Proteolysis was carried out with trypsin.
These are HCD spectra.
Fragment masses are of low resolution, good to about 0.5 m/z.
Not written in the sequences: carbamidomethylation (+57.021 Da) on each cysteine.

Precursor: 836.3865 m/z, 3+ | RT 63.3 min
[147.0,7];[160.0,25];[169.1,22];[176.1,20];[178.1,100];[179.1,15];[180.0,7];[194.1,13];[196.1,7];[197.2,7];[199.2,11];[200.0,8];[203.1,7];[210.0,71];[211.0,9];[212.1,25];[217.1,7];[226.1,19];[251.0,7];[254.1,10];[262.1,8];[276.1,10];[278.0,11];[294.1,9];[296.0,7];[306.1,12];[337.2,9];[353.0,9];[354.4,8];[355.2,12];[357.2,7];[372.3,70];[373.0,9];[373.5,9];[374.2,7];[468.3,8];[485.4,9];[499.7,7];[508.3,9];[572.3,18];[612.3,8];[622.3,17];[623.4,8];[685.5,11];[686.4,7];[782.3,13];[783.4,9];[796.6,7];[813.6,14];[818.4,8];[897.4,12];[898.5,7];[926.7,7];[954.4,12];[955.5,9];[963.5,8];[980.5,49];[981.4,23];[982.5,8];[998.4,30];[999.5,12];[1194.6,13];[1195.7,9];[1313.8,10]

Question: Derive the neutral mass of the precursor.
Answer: 2506.138 Da. Working: subtract the proton mass 1.00728 from the m/z, then multiply by 3.

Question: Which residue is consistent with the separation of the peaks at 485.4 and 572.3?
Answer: Observed 86.9, residue mass 87.0, matched to serine (S).

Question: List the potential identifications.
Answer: [Gln->pyro-Glu]-QGHSDNCDTPVGSENLQLSLPQK
How sure: secure

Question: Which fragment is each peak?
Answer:
mz,ion
372.3,y3
980.5,b9-H2O
998.4,b9
981.4,b9-H2O 13C
169.1,b2
572.3,y5
622.3,b6
813.6,y7
1194.6,b11
782.3,b7
306.1,b3
897.4,b8
999.5,b9 13C
685.5,y6
1313.8,y12
1195.7,b11 13C
508.3,b5
485.4,y4
468.3,y4-NH3
354.4,y3-H2O
623.4,b6 13C
499.7,b9++
197.2,b4++
796.6,y7-NH3
926.7,y8
898.5,b8 13C